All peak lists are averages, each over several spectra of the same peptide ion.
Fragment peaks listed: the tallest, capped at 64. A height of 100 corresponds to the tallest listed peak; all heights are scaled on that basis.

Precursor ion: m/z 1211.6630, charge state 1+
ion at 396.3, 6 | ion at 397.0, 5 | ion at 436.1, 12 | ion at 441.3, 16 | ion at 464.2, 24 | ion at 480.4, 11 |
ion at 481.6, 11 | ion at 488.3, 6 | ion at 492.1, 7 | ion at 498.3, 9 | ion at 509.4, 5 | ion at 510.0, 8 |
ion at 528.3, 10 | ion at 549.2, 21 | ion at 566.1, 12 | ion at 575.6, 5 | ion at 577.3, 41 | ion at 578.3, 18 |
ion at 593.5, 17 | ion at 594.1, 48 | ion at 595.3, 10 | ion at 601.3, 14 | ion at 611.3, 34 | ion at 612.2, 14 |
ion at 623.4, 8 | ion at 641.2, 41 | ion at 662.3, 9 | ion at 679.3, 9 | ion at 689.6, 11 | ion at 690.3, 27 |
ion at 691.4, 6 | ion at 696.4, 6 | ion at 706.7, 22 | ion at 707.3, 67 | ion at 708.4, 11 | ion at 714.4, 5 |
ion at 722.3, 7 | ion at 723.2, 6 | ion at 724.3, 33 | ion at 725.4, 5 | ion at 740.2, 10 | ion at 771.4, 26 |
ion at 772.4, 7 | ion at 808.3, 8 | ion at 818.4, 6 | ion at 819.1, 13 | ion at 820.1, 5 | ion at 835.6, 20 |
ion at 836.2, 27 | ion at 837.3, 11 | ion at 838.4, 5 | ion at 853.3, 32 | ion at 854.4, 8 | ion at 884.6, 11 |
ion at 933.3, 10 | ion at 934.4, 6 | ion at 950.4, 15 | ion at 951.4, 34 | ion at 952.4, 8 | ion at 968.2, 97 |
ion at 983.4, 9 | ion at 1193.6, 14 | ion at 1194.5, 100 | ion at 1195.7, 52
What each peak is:
601.3  y5
714.4  y6
771.4  y7
884.6  y8
983.4  y9
441.3  b4
498.3  b5
611.3  b6
724.3  b7
853.3  b8
480.4  b5-H2O
835.6  b8-H2O
950.4  b9-H2O
951.4  b9-NH3
1193.6  p-H2O
1194.5  p-NH3
612.2  b6 13C
725.4  b7 13C
772.4  y7 13C
854.4  b8 13C
952.4  b9-NH3 13C
Match: NNVIGLLEDPK
Confidence: 99%
Other contenders: n/a
Calculated monoisotopic mass: 1210.6558 Da; Matched intensity: 36%; Bonds covered: 7 of 10; Protein match: Tryptophan--tRNA ligase (trpS, P00954); Position in protein: 204-214; Residues whose order the peaks leave open: D9-K11

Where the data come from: Source organism: Escherichia coli. How were the ions fragmented? By CID. Fragment m/z values are accurate only to about 0.5.